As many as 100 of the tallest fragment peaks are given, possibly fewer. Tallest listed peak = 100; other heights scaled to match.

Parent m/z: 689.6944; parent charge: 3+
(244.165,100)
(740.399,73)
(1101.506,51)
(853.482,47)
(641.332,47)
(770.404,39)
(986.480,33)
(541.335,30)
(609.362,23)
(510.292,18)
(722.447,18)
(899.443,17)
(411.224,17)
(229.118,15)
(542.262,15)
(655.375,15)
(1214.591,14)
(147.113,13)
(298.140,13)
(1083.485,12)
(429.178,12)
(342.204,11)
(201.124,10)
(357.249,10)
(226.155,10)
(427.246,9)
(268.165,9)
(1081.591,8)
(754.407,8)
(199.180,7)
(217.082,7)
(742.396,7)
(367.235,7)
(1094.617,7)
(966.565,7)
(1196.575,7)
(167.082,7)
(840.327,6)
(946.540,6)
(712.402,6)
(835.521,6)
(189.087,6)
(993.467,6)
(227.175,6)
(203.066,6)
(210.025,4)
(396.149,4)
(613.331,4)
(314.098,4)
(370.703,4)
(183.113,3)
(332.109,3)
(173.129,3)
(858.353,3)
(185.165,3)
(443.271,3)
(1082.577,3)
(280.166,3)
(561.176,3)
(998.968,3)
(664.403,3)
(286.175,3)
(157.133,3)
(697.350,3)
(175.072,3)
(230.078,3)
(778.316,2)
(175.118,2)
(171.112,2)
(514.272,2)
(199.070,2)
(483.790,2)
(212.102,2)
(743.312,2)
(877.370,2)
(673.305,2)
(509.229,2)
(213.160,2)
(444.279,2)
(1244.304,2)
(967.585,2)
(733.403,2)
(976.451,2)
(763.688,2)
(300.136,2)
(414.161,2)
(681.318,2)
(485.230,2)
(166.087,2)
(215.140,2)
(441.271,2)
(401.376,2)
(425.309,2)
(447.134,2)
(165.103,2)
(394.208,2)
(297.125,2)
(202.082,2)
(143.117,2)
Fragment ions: {"y1+": 147.113, "int(SL-CO)": 173.129, "int(DS-CO)": 175.072, "int(SL-H2O)": 183.113, "int(IV-CO)": 185.165, "int(SE-CO)": 189.087, "int(SE-H2O)": 199.070, "int(LL-CO)": 199.180, "int(SL)": 201.124, "int(DN-CO)": 202.082, "int(DS)": 203.066, "int(NP)": 212.102, "int(IV)": 213.160, "int(SE)": 217.082, "y2-H2O+": 226.155, "int(LL)": 227.175, "int(LD)": 229.118, "int(DN)": 230.078, "y2+": 244.165, "int(PAE)": 298.140, "b3+": 300.136, "int(DSE-H2O)": 314.098, "int(DSE)": 332.109, "int(EIV)": 342.204, "y3+": 357.249, "int(PAEI)": 411.224, "int(DNPS)": 414.161, "int(IVVL)": 425.309, "b4+": 429.178, "int(EIVV)": 441.271, "y4+": 444.279, "int(DSED)": 447.134, "y9-NH3++": 485.230, "int(PAEIV)": 510.292, "a5+": 514.272, "y5+": 541.335, "b5+": 542.262, "int(PAEIVV)": 609.362, "a6+": 613.331, "b6+": 641.332, "y6+": 655.375, "a7+": 712.402, "b7+": 740.399, "y14-H2O++": 754.407, "y7+": 770.404, "b8+": 853.482, "y8+": 899.443, "b9+": 966.565, "y9+": 986.480, "b10+": 1081.591, "y10-H2O+": 1083.485, "y10+": 1101.506, "y11-H2O+": 1196.575, "y11+": 1214.591}
Likeliest peptide: MPAEIVVLLDSEDNPSLPK [99%]
Share of listed intensity explained: 82%; Bond coverage: 16 of 18; Organism: Homo sapiens; Precursor neutral mass: 2066.061 Da

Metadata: Taxonomy: Homo sapiens. Protease for the digest: trypsin. Acquisition details: instrument Q Exactive, fragmentation HCD.